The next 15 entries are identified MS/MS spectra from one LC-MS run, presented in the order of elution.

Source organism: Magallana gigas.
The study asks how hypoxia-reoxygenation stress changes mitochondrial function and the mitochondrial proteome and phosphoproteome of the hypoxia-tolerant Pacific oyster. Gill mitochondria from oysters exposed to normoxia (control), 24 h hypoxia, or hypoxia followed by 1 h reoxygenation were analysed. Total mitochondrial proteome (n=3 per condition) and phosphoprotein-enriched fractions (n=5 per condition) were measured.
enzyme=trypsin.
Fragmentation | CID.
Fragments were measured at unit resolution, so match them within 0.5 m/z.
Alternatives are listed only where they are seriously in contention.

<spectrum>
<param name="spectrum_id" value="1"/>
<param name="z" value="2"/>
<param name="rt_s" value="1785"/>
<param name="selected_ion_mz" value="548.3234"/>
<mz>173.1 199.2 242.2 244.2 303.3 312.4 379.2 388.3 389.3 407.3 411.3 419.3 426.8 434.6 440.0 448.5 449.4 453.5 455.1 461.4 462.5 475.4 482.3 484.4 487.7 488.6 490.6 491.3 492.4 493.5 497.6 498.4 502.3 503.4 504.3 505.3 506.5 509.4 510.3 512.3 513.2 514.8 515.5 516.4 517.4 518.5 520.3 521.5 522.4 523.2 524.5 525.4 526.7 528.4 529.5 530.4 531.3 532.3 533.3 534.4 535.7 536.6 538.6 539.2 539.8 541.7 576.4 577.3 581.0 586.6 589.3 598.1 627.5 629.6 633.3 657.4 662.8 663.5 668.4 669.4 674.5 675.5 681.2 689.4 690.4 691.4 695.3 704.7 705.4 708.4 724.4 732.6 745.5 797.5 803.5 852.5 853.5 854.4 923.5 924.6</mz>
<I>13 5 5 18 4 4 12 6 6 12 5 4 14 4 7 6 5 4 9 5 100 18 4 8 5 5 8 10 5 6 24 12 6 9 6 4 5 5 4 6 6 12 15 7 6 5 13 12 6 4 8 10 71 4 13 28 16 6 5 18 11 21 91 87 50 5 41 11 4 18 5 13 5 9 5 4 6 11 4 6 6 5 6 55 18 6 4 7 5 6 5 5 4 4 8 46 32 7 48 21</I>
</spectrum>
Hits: {"TAAYITSIKK": 0.99}
Explained intensity: 43% | Bond coverage: 6 of 9 | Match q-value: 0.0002
Fragment matches:
y3 388.3
y4 475.4
y5 576.4
y6 689.4
y7 852.5
y7++ 426.8
y8 923.5
y8++ 462.5
b2 173.1
b3 244.2
b4 407.3
b5 520.3
b7 708.4
b4-H2O 389.3
b5-H2O 502.3
b8-H2O 803.5
a4 379.2
precursor-H2O++ 539.2
y5 isotope 577.3
y6 isotope 690.4
y7 isotope 853.5
y8 isotope 924.6

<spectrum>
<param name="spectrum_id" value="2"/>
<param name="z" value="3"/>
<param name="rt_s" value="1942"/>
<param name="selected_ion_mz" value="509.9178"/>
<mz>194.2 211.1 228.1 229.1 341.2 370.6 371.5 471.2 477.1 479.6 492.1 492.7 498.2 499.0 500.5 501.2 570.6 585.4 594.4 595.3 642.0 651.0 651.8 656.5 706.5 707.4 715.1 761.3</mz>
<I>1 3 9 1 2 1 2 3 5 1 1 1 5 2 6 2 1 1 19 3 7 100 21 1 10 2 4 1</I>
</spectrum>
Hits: {"NISDPGSETPAAVNR": 0.90}
Explained intensity: 55% | Bond coverage: 1 of 14 | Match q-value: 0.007
Fragment matches:
y13++ 651.0
b2 228.1
y13-H2O++ 642.0
b2-NH3 211.1

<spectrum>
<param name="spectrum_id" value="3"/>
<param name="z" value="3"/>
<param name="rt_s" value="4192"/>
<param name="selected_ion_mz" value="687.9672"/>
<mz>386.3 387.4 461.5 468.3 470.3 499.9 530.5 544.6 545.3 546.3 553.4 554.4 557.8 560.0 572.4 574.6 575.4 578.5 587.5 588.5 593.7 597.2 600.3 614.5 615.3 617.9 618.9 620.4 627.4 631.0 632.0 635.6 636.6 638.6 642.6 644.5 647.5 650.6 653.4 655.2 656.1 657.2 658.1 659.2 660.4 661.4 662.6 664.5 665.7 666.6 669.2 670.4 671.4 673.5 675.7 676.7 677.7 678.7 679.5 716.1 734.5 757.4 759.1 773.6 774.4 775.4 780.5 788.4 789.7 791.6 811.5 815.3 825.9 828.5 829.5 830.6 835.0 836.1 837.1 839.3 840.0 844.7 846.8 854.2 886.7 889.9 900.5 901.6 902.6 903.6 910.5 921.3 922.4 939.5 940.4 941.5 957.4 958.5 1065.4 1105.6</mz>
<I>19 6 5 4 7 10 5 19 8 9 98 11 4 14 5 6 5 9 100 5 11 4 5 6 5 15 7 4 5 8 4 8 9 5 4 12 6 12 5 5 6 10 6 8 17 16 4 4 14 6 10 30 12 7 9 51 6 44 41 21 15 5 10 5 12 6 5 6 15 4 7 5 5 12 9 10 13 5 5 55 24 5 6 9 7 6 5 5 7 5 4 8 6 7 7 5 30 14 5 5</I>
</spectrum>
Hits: {"LQDINDEEPSFNNC[Carbamidomethyl]PNR": 0.99}
Explained intensity: 27% | Bond coverage: 7 of 16 | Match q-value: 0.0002
Fragment matches:
y3 386.3
y4 546.3
y5 660.4
y6 774.4
y7 921.3
y9 1105.6
y9++ 553.4
y10++ 617.9
b7 828.5
b8 957.4
b13++ 759.1
b14++ 839.3
y3 isotope 387.4
y6 isotope 775.4
y7 isotope 922.4
b8 isotope 958.5

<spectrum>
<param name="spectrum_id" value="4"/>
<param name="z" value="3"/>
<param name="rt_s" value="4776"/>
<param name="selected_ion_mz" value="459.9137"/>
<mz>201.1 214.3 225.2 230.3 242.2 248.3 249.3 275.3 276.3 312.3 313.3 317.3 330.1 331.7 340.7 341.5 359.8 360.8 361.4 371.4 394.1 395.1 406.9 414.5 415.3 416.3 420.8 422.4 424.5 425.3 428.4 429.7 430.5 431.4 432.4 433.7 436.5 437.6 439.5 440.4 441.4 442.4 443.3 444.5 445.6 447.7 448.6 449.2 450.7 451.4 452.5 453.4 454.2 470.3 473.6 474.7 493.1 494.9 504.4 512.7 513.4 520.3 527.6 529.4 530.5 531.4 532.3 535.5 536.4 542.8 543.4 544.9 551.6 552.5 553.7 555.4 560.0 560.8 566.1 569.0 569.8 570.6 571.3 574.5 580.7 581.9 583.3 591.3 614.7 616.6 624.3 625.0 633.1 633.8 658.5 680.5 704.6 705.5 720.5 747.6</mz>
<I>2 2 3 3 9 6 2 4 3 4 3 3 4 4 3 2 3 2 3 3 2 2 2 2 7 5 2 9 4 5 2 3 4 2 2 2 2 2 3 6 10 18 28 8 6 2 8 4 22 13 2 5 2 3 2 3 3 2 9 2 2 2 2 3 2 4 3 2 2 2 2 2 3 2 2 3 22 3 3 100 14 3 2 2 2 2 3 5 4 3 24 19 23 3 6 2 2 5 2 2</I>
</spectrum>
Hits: {"LQEVLDEFEKK": 0.99}
Explained intensity: 31% | Bond coverage: 5 of 10 | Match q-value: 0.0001
Fragment matches:
y8++ 504.4
y9++ 569.0
y10++ 633.1
y10+++ 422.4
b2 242.2
b4 470.3
b5 583.3
y9-H2O++ 560.0

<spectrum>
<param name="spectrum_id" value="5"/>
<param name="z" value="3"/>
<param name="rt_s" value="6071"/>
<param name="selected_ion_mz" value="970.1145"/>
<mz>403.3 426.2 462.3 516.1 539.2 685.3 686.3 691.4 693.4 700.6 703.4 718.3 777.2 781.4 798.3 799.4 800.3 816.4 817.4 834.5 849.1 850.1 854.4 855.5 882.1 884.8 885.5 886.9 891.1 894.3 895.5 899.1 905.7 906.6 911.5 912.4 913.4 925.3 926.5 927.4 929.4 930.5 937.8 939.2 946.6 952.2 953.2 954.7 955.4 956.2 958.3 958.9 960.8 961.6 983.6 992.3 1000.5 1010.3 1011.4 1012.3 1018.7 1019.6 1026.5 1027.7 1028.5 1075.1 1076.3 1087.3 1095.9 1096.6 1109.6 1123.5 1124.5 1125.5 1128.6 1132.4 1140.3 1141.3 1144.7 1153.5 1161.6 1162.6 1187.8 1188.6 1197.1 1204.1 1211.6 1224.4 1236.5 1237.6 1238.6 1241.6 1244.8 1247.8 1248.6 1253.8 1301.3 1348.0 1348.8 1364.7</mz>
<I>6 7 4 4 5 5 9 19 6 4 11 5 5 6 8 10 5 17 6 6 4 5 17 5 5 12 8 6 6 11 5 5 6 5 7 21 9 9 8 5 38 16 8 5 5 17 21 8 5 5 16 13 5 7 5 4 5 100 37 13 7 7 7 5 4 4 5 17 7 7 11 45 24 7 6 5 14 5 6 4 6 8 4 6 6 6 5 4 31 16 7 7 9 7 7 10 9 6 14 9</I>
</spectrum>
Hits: {"C[Carbamidomethyl]EILSDPNAQLDLNNANTAYTQSEAR": 0.99}
Explained intensity: 33% | Bond coverage: 15 of 25 | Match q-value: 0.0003
Fragment matches:
y4 462.3
y6 691.4
y7 854.4
y8 925.3
y9 1026.5
y10 1140.3
y11 1211.6
y15++ 834.5
y21++ 1153.5
y22++ 1197.1
y23++ 1253.8
b4 516.1
b6 718.3
b8 929.4
b9 1000.5
b10 1128.6
b11 1241.6
b16++ 884.8
b20++ 1109.6
y10-NH3 1123.5
y23-H2O++ 1244.8
y24-H2O++ 1301.3
b8-NH3 912.4
y7 isotope 855.5
b8-NH3 isotope 913.4
b8 isotope 930.5
y9 isotope 1027.7
y10-NH3 isotope 1124.5
y10 isotope 1141.3

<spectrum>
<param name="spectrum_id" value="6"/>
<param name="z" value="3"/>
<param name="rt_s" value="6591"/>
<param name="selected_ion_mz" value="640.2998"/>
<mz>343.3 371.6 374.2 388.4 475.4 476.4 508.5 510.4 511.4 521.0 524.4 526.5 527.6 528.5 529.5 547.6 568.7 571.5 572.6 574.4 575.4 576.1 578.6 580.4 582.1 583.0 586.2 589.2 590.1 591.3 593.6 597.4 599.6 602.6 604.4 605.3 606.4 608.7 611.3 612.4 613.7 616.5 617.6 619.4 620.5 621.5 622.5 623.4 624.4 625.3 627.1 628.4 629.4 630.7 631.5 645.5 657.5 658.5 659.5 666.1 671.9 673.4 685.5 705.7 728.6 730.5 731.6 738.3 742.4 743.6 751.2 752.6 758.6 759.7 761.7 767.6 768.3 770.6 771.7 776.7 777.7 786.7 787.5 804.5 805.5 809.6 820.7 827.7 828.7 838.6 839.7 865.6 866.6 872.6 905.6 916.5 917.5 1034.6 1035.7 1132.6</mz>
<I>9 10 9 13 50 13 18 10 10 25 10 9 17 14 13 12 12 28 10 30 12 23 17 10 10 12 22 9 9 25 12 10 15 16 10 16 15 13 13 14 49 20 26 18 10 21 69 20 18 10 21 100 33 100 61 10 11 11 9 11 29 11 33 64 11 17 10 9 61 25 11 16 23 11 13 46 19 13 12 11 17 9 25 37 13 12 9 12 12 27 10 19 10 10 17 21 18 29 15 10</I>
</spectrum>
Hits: {"[Acetyl]-SSESESVMANIGPNIGER": 0.90}
Explained intensity: 10% | Bond coverage: 5 of 17 | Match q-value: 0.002
Fragment matches:
y6 685.5
y7 742.4
y10++ 521.0
y15++ 787.5
b9++ 475.4
b11++ 589.2

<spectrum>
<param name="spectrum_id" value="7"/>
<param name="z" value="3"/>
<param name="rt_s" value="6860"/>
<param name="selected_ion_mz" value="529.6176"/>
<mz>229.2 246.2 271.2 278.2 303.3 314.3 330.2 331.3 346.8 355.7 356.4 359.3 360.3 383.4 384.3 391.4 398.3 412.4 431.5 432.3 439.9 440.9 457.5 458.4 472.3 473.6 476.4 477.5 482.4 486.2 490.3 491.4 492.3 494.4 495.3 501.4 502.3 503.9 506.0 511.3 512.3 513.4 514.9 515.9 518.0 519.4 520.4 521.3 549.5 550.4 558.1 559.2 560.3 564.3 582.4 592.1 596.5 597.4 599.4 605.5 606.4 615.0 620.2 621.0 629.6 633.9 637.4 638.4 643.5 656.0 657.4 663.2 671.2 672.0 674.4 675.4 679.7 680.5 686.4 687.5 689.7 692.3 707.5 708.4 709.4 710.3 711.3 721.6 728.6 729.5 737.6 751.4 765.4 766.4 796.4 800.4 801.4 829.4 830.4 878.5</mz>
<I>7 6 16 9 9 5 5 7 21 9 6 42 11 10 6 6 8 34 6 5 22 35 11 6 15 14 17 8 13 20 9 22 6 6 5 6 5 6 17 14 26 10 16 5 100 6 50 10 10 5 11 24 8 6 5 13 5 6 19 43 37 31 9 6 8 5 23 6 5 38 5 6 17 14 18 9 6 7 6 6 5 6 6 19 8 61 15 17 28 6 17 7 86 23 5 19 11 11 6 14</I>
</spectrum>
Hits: {"[Acetyl]-ADTDKLNIDSIIAR": 0.99}
Explained intensity: 17% | Bond coverage: 9 of 13 | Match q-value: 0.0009
Fragment matches:
y2 246.2
y3 359.3
y4 472.3
y5 559.2
y6 674.4
y11++ 629.6
y13++ 737.6
b3 330.2
b6 686.4
b7 800.4
b8++ 457.5
b9++ 514.9
b11++ 615.0
y3 isotope 360.3
y5 isotope 560.3
y6 isotope 675.4
b7 isotope 801.4

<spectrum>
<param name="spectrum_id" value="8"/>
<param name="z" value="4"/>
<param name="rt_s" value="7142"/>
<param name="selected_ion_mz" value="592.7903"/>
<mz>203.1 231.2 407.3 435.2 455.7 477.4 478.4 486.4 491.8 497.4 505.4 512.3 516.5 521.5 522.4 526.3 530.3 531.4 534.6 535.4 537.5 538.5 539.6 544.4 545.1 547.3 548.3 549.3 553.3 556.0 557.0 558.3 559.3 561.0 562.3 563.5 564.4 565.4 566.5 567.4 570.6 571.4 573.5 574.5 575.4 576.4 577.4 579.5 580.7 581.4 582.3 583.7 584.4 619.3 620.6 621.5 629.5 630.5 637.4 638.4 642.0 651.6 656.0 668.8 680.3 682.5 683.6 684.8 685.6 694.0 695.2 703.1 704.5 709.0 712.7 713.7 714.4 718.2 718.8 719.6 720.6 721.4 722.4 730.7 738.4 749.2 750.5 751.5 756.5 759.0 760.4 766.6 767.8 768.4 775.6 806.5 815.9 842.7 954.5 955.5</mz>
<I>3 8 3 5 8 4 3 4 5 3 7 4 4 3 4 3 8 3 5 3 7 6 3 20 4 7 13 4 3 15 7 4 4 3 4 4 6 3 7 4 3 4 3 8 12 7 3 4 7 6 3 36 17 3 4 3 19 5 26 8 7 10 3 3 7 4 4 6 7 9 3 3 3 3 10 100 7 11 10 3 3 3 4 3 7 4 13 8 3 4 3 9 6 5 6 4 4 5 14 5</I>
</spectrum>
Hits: {"DMHIPGSPFEFTVGPITGGGSHK": 0.99}
Explained intensity: 11% | Bond coverage: 5 of 22 | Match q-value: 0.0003
Fragment matches:
y8 756.5
y12++ 556.0
y13++ 629.5
y14++ 694.0
y16+++ 544.4
a9 954.5

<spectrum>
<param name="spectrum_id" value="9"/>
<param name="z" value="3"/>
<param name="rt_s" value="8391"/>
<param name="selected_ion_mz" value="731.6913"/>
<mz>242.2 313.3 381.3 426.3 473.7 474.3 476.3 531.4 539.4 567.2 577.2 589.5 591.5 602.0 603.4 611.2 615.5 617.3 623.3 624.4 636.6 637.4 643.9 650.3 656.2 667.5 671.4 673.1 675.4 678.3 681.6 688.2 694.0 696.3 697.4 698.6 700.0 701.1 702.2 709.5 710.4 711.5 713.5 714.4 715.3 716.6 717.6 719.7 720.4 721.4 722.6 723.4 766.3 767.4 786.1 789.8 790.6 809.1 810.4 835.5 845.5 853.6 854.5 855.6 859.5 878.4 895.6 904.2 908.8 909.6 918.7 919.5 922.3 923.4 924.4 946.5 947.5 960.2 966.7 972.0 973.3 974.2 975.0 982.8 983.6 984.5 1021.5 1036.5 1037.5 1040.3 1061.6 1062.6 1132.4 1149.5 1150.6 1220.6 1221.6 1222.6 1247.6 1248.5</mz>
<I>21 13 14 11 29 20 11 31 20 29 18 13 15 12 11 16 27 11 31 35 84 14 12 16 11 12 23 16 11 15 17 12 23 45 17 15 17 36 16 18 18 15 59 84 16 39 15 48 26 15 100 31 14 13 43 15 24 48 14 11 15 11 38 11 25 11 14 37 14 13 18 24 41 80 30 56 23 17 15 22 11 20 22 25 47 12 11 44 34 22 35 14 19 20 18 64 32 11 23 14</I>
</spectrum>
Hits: {"SMETQTDEPIDPLLFVETK": 0.99}
Explained intensity: 29% | Bond coverage: 11 of 18 | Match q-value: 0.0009
Fragment matches:
y4 476.3
y5 623.3
y8 946.5
y9 1061.6
y9++ 531.4
y11++ 636.6
y12++ 701.1
y14++ 809.1
y16++ 923.4
b5 577.2
b6 678.3
b8 922.3
b10 1132.4
b11 1247.6
b11++ 624.4
b12++ 673.1
b14++ 786.1
b15++ 859.5
b16++ 908.8
y8 isotope 947.5
y9 isotope 1062.6
b11 isotope 1248.5

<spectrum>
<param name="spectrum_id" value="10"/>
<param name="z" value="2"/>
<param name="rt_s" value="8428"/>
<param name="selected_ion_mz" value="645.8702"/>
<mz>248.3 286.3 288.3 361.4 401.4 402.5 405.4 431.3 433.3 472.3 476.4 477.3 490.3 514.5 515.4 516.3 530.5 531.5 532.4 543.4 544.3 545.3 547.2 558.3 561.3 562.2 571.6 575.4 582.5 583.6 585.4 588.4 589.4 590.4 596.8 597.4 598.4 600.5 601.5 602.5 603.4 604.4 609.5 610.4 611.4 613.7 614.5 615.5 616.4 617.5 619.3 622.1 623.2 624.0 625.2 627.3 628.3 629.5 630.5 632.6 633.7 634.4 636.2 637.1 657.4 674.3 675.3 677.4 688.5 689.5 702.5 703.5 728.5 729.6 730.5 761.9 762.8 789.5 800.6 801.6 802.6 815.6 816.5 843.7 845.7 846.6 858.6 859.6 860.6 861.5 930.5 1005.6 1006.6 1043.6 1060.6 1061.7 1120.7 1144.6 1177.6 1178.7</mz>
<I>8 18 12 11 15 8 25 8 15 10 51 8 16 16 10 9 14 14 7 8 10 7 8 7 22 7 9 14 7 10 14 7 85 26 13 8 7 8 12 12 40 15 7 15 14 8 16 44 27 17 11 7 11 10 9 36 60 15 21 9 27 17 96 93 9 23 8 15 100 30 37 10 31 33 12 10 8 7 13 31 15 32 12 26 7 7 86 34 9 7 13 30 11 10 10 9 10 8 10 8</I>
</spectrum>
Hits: {"LGDFGLVLDLTK": 0.99}
Explained intensity: 44% | Bond coverage: 11 of 11 | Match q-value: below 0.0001
Fragment matches:
y2 248.3
y3 361.4
y4 476.4
y5 589.4
y6 688.5
y7 801.6
y7++ 401.4
y8 858.6
y9 1005.6
y10 1120.7
y11 1177.6
b3 286.3
b4 433.3
b5 490.3
b6 603.4
b7 702.5
b8 815.6
b9 930.5
b10 1043.6
b11 1144.6
b5-H2O 472.3
b6-H2O 585.4
a4 405.4
a6 575.4
y4 isotope 477.3
y5 isotope 590.4
b6 isotope 604.4
y6 isotope 689.5
b7 isotope 703.5
y7 isotope 802.6
b8 isotope 816.5
y8 isotope 859.6
y9 isotope 1006.6
y11 isotope 1178.7

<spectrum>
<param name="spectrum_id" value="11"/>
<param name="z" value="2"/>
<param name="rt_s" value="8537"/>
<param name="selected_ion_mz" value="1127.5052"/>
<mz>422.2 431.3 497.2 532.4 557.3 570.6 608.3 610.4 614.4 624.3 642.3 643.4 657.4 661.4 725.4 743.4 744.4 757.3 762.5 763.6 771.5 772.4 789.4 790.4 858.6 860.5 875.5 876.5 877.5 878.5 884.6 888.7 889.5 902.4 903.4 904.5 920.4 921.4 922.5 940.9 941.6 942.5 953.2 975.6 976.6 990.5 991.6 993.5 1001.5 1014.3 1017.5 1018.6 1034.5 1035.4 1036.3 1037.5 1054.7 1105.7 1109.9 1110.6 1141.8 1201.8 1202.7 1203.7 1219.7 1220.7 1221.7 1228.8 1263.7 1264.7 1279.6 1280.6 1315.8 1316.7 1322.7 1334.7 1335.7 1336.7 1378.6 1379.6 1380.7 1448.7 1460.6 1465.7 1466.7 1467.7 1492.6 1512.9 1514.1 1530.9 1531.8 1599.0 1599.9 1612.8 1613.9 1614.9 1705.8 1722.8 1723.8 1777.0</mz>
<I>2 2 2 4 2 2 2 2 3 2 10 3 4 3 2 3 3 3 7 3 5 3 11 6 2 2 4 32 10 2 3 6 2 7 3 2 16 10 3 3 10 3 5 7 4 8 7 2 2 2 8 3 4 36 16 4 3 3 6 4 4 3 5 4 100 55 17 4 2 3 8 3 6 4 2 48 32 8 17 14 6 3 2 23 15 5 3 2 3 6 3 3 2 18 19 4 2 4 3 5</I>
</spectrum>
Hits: {"GEYEYFMDPFVNTETNIGK": 0.99}
Explained intensity: 74% | Bond coverage: 11 of 18 | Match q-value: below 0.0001
Fragment matches:
y4 431.3
y5 532.4
y6 661.4
y7 762.5
y8 876.5
y9 975.6
y11 1219.7
y11++ 610.4
y12 1334.7
y13 1465.7
y14 1612.8
y17++ 1034.5
b5 642.3
b6 789.4
b7 920.4
b8 1035.4
b10 1279.6
b11 1378.6
b12 1492.6
b14 1722.8
y7-H2O 744.4
y8-H2O 858.6
y10-NH3 1105.7
y11-NH3 1202.7
y13-NH3 1448.7
b5-H2O 624.3
b7-H2O 902.4
b8-H2O 1017.5
b14-NH3 1705.8
a5 614.4
y7 isotope 763.6
b6 isotope 790.4
y8 isotope 877.5
b7-H2O isotope 903.4
b7 isotope 921.4
y9 isotope 976.6
b8-H2O isotope 1018.6
b8 isotope 1036.3
y11-NH3 isotope 1203.7
y11 isotope 1220.7
b10 isotope 1280.6
y12 isotope 1335.7
b11 isotope 1379.6
y13 isotope 1466.7
y14 isotope 1613.9
b14 isotope 1723.8

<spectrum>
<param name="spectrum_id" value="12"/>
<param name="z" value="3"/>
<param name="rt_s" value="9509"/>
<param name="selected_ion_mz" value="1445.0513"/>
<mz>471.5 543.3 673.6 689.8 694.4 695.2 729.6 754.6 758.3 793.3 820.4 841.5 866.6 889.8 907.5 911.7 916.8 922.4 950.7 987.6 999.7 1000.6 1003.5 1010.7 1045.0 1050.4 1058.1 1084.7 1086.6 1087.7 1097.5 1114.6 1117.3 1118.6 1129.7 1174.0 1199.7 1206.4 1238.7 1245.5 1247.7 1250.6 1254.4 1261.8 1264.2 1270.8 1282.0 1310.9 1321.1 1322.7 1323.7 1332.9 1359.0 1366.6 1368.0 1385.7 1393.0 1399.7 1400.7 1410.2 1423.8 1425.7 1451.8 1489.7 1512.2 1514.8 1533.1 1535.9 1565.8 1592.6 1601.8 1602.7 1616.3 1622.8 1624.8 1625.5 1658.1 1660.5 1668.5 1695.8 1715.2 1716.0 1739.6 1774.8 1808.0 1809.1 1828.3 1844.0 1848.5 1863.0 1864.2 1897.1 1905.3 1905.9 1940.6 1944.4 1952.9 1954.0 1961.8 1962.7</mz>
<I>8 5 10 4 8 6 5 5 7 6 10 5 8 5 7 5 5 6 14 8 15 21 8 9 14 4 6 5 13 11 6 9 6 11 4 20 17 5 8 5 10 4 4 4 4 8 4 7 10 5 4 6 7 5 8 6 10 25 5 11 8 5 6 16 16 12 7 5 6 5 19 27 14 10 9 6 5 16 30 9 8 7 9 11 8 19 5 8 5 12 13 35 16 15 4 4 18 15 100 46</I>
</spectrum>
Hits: {"SAIRDPNPVVC[Carbamidomethyl]LENEIMYGSPFEISDEALSPDFLIPIGK": 0.99}
Explained intensity: 21% | Bond coverage: 15 of 38 | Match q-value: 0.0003
Fragment matches:
y9 999.7
y10 1086.6
y11 1199.7
y12 1270.8
y13 1399.7
y14 1514.8
y15 1601.8
y17 1844.0
y19++ 1045.0
b5 543.3
b9 950.7
b12 1322.7
b13 1451.8
b14 1565.8
b16 1808.0
b22++ 1245.5
b24++ 1366.6
b25++ 1410.2
b20-H2O++ 1114.6
y10 isotope 1087.7
b12 isotope 1323.7
y13 isotope 1400.7

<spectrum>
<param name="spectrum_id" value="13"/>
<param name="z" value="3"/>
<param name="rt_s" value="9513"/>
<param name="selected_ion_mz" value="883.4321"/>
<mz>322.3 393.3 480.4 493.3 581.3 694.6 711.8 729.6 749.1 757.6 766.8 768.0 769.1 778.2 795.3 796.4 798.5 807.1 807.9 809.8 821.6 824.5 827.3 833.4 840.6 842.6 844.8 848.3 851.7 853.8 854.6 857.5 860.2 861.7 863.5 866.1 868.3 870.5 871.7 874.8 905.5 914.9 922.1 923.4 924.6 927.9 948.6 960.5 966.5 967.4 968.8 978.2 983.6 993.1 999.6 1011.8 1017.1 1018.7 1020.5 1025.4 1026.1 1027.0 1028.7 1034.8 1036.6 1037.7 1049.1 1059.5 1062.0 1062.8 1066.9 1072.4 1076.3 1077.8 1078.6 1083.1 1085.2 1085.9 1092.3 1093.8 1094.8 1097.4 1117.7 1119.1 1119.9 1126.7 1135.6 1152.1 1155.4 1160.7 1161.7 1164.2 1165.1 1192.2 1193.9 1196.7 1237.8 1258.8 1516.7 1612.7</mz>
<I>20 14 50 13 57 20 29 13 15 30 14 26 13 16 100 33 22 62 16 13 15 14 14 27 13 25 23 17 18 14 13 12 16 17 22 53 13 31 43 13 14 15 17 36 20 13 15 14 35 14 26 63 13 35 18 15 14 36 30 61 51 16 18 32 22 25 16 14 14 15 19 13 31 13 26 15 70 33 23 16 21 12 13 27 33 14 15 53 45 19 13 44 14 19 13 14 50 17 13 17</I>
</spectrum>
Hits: {"GTVAFDDFIQC[Carbamidomethyl]C[Carbamidomethyl]VVLQTLTSAFR": 0.99}
Explained intensity: 41% | Bond coverage: 13 of 22 | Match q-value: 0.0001
Fragment matches:
y2 322.3
y3 393.3
y4 480.4
y5 581.3
y6 694.6
y7 795.3
y8 923.4
y9 1036.6
y10 1135.6
y13++ 778.2
y19++ 1160.7
b9 966.5
b13++ 757.6
b14 1612.7
b14++ 807.1
b15++ 863.5
b17++ 978.2
b18++ 1034.8
b19++ 1085.2
b21++ 1164.2
b22++ 1237.8
y8-H2O 905.5
y10-H2O 1117.7
b18-H2O++ 1025.4
b19-H2O++ 1076.3
b21-H2O++ 1155.4
y7 isotope 796.4
b9 isotope 967.4

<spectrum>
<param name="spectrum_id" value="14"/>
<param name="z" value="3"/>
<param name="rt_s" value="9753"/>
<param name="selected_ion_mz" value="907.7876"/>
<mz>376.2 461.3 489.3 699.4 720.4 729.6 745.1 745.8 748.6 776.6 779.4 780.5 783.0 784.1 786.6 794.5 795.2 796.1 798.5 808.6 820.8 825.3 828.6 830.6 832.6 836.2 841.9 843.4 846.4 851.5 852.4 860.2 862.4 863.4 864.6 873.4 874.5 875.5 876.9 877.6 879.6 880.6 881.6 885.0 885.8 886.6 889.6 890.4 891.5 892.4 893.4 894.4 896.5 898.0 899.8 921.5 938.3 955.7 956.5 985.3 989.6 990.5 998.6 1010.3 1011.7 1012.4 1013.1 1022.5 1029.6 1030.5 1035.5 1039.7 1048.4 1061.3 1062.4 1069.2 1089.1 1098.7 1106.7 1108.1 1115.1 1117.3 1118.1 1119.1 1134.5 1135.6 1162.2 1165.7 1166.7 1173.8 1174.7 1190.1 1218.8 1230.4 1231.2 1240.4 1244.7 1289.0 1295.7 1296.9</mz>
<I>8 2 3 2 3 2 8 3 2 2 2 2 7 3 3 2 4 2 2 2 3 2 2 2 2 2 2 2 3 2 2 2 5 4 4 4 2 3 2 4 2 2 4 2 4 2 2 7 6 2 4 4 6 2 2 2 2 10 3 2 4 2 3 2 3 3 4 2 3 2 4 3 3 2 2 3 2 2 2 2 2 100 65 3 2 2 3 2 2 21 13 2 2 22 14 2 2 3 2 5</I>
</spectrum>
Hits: {"MMILPLIVSC[Carbamidomethyl]MITGLTSMDVHSSGK": 0.90}
Explained intensity: 35% | Bond coverage: 7 of 24 | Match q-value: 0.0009
Fragment matches:
y10 1048.4
y18++ 955.7
y21++ 1117.3
y21+++ 745.1
y22++ 1173.8
y23++ 1230.4
b3 376.2
b4 489.3
b6 699.4
b9 998.6

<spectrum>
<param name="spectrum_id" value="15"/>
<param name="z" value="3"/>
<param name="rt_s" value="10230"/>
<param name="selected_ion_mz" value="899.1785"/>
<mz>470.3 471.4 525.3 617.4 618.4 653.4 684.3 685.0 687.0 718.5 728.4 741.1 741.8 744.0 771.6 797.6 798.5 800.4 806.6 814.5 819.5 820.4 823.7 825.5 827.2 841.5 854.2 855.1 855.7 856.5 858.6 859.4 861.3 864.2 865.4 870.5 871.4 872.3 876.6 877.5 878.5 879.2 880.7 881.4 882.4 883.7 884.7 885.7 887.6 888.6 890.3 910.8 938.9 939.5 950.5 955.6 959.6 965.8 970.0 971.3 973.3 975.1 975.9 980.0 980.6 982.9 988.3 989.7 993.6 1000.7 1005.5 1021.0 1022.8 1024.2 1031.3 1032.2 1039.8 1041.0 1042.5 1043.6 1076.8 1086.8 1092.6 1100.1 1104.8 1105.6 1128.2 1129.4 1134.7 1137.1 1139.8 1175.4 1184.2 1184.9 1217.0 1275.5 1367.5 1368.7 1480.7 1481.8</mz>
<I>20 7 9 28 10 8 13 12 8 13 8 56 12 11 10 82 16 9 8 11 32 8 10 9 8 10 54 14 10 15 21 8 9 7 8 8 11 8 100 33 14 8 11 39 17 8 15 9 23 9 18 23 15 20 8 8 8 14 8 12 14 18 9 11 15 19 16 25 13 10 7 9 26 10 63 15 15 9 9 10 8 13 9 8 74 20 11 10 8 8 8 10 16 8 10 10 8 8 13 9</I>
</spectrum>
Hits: {"FYVDPAMSIIMVIIILGTTFPLLK": 0.90}
Explained intensity: 43% | Bond coverage: 11 of 23 | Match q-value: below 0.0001
Fragment matches:
y4 470.3
y5 617.4
y6 718.5
y7 819.5
y8 876.6
b4 525.3
b12++ 684.3
b13 1480.7
b13++ 741.1
b14++ 797.6
b15++ 854.2
b16++ 910.8
b23++ 1275.5
y21-H2O++ 1134.7
b19-H2O++ 1031.3
b20-H2O++ 1104.8
b18++ or y9 989.7
y4 isotope 471.4
y5 isotope 618.4
y7 isotope 820.4
y8 isotope 877.5
b13 isotope 1481.8